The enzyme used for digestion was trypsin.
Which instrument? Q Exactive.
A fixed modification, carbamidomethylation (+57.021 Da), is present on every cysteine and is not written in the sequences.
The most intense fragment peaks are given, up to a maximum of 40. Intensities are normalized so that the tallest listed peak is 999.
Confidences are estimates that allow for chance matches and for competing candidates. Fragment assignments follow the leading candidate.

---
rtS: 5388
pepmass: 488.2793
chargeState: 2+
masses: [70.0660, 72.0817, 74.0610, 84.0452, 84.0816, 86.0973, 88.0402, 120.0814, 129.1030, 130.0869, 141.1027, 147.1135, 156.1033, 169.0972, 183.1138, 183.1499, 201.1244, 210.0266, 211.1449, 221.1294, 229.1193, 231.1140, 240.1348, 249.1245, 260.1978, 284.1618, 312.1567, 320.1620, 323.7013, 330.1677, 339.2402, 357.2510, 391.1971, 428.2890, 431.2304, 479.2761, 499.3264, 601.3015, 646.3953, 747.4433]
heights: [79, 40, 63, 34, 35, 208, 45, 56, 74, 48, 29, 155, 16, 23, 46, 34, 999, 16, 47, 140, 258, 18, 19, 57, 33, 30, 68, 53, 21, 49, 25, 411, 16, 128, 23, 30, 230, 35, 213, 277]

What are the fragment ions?
147.1135,y1 +K
260.1978,y2 +L
357.2510,y3 +P
428.2890,y4 +A
499.3264,y5 +A
646.3953,y6 +F
323.7013,y6^2+
747.4433,y7 +T
229.1193,b2 +DL
330.1677,b3 +T
129.1030,y1-18
130.0869,y1-17
339.2402,y3-18
312.1567,b3-18
601.3015,b6-18
88.0402,a1
201.1244,a2
479.2761,prec-18^2+
141.1027,internal-AP-28
169.0972,internal-AP
183.1499,internal-PL-28
211.1449,internal-PL
221.1294,internal-TF-28
231.1140,internal-TF-18
240.1348,internal-AAP
249.1245,internal-TF
320.1620,internal-TFA
391.1971,internal-TFAA
70.0660,imm. P
74.0610,imm. T
84.0816,imm. K-17
86.0973,imm. L/I
120.0814,imm. F

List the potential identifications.
DLTFAAPLK [99%]

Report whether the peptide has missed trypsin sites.
No, none.

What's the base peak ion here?
The peak at m/z 201.1244 is assigned to a2, which represents the first 2 residues (DL), charge 1+, minus CO.

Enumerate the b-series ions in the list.
b2 and b3.